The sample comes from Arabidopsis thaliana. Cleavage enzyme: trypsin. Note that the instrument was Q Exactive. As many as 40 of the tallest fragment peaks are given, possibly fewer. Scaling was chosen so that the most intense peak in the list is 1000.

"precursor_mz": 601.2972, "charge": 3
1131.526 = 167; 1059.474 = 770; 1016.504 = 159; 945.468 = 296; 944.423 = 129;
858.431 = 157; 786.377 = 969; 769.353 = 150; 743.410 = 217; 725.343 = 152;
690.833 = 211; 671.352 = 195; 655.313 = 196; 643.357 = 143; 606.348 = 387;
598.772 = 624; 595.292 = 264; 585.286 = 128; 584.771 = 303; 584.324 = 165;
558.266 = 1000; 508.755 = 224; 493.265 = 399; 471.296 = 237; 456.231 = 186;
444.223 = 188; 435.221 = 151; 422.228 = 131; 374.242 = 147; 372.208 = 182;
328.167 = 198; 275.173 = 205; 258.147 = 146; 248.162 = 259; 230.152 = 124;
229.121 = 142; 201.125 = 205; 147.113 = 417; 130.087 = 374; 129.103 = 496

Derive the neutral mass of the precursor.
The calculation (m/z − 1.00728) × 3 returns 1800.870 Da.

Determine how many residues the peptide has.
17 residues.

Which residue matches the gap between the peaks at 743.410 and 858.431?
Delta = 115.021; match: aspartate (D) (residue mass 115.027).

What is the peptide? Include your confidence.
RSEANLDASDHLASSTK, probability 99%

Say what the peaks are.
b5 = 558.266 | b7 = 786.377 | b10 = 1059.474 | b11++ = 598.772 | y1-H2O = 129.103 | y1 = 147.113 | y5 = 493.265 | y6 = 606.348 | y1-NH3 = 130.087 | y9 = 945.468 | parent-H2O+++ = 595.292 | y2 = 248.162 | y10++ = 508.755 | y7 = 743.410 | b13++ = 690.833 | LD-CO internal = 201.125 | b12++ = 655.313 | b6 = 671.352 | b4 = 444.223 | y7++ = 372.208 | y11 = 1131.526 | y10 = 1016.504 | y8 = 858.431 | b14-H2O++ = 725.343 | b7-NH3 = 769.353 | a6 = 643.357 | LD internal = 229.121 | y4 = 422.228 | y2-H2O = 230.152